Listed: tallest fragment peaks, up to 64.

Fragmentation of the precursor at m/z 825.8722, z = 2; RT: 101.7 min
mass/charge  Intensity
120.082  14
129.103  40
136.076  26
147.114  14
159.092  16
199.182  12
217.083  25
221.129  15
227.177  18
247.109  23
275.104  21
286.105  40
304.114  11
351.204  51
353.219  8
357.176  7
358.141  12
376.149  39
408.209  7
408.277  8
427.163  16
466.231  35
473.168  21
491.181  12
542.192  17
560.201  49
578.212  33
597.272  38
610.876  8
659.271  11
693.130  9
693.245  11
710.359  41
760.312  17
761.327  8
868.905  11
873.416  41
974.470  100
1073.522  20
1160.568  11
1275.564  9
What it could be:
* [Gln->pyro-Glu]-QYTDSVTYLMDGFK - secure
Intensity explained: 78%
Observed mass: 1649.730 Da
Residues the ladder does not order: Q1-Y2, G12-F13
What each peak is:
imm(F): 120.082
y1-H2O: 129.103
imm(Y): 136.076
y1: 147.114
internal TD: 217.083
a2: 247.109
b2: 275.104
internal TDS-H2O: 286.105
internal TDS: 304.114
y3: 351.204
b3-H2O: 358.141
b3: 376.149
y4: 466.231
b4-H2O: 473.168
b4: 491.181
b5-H2O: 560.201
b5: 578.212
y5: 597.272
b6-H2O: 659.271
y6: 710.359
b7-H2O: 760.312
y7: 873.416
y8: 974.470
y10: 1160.568

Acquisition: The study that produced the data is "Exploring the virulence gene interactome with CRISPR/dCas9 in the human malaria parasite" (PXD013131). Organism of origin: Plasmodium falciparum 3D7. Formaldehyde cross-linked ring-stage parasites, nuclear chromatin sonicated, anti-HA immunoprecipitation of dCas9-3HA, on-bead trypsin/LysC digestion, C18 StageTip desalting; nanoLC-MS/MS data-dependent label-free on Q Exactive HF-X. The sample: strain: 3D7. Proteolysis was carried out with trypsin. Instrument and fragmentation method: Q Exactive HF-X, HCD.